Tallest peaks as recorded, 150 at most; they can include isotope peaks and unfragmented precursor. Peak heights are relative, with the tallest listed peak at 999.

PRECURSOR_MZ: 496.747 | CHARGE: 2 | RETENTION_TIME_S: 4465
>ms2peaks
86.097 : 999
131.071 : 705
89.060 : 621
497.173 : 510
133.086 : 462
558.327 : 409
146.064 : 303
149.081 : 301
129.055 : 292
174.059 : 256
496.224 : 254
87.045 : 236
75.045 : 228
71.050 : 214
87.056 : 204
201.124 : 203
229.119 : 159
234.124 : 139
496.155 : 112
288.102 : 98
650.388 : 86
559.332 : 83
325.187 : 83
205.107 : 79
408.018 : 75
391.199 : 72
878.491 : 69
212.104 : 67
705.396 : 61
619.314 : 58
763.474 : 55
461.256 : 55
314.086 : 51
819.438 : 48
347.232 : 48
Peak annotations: imm(L/I) at 86.097, imm(N) at 87.056, a1 at 146.064, b1 at 174.059, b2 at 288.102, internal-PNL at 325.187, y3 at 347.232, y5 at 558.327, y5 M+1 at 559.332, y6 at 705.396, y7 at 819.438
Best hit: (ac)-MNFPNLSK
ID confidence: secure
Not ruled out: none in contention
Modifications: acetylation on the N-terminus
Monoisotopic mass: 991.4797 Da
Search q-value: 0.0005
Measured neutral mass: 991.479 Da
Order not fixed by the main ion series: P4-N5, L6-K8

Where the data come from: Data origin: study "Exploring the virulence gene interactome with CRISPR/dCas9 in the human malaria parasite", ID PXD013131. In terms of species, the sample is from Plasmodium falciparum 3D7. The study identifies proteins associated with var virulence gene regulatory elements in Plasmodium falciparum by targeting a tagged, catalytically inactive Cas9 to var promoters or introns, cross-linking, and immunoprecipitating chromatin for label-free proteomics. A non-targeted dCas9 strain served as background control, with replicate immunoprecipitations per strain. Formaldehyde cross-linked ring-stage parasites, nuclear chromatin sonicated, anti-HA immunoprecipitation of dCas9-3HA, on-bead trypsin/LysC digestion, C18 StageTip desalting; nanoLC-MS/MS data-dependent label-free on Q Exactive HF-X. Experimental condition: strain: 3D7. Protease for the digest: trypsin. The spectra come from Q Exactive HF-X, and fragmentation was by HCD.